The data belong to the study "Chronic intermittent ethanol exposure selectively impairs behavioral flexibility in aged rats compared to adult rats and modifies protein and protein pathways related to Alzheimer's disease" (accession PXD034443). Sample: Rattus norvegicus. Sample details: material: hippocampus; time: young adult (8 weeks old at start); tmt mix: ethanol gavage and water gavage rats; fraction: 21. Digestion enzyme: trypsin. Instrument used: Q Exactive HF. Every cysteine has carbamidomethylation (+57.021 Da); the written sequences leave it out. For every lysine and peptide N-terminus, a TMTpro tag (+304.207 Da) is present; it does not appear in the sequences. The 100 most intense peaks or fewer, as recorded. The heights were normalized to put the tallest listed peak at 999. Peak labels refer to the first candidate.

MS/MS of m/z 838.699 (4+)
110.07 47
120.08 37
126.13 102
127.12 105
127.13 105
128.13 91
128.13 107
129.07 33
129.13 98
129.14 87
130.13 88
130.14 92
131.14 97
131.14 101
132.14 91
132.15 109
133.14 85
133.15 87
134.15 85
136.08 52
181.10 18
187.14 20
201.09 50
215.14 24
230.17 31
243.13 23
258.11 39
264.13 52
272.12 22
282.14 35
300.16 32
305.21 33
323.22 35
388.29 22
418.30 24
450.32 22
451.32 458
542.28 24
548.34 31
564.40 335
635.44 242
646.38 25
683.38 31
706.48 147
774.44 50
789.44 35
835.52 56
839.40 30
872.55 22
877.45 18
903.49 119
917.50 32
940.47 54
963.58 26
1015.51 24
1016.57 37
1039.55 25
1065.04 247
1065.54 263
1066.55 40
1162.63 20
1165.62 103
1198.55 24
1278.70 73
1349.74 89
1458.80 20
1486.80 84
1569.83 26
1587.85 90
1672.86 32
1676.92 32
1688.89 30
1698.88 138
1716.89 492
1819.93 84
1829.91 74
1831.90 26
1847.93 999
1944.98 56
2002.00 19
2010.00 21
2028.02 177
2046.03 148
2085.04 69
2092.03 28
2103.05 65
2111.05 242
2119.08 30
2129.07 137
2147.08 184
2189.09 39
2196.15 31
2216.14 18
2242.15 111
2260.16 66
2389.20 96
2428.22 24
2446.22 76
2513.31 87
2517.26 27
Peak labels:
- 451.32: y1 +K
- 564.40: y2 +I
- 635.44: y3 +A
- 706.48: y4 +A
- 835.52: y5 +E
- 963.58: y7 +GA
- 418.30: b1 +L
- 646.38: b3 +NN
- 774.44: b4 +Q
- 903.49: b5 +E
- 1165.62: b7 +YV
- 1278.70: b8 +L
- 1349.74: b9 +A
- 1486.80: b10 +H
- 1587.85: b11 +T
- 1716.89: b12 +E
- 1847.93: b13 +M
- 1944.98: b14 +P
- 2046.03: b15 +T
- 2147.08: b16 +T
- 2260.16: b17 +L
- 2389.20: b18 +E
- 2446.22: b19 +G
- 2517.26: b20 +A
- 1569.83: b11-H2O
- 1698.88: b12-H2O
- 1829.91: b13-H2O
- 2028.02: b15-H2O
- 2129.07: b16-H2O
- 1065.04: b16-H2O++
- 2242.15: b17-H2O
- 2428.22: b19-H2O
- 1458.80: a10
- 1688.89: a12
- 1819.93: a13
- 2119.08: a16
- 129.07: internal-GA
- 187.14: internal-TL-CO
- 201.09: internal-AE
- 215.14: internal-TL
- 243.13: internal-LE
- 258.11: internal-QE
- 272.12: internal-AEA
- 282.14: internal-PTT-H2O
- 300.16: internal-PTT
- 542.28: internal-PTTLE
- 110.07: imm H
- 136.08: imm Y
- 305.21: intact tag
- 126.13: reporter ion
- 127.12: reporter ion
- 127.13: reporter ion
- 128.13: reporter ion
- 128.13: reporter ion
- 129.13: reporter ion
- 129.14: reporter ion
- 130.13: reporter ion
- 130.14: reporter ion
- 131.14: reporter ion
- 131.14: reporter ion
- 132.14: reporter ion
- 132.15: reporter ion
- 133.14: reporter ion
- 133.15: reporter ion
- 134.15: reporter ion
- 1065.54: b16-H2O++ 13C
Best match: LNNQEYVLAHTEMPTTLEGAEAAIK (high)
Mods: only the fixed ones; Formula: C135[13C]14H241N33[15N]4O47S; Calculated mass: 3350.7677 Da; Share of listed intensity explained: 85%; Cleavages seen: 22 of 24; Protein: Spectrin beta chain (Sptbn1, A6JQC5); Taxon: Rattus norvegicus; Measured neutral mass: 3350.767 Da; Order not fixed by the main ion series: Y6-V7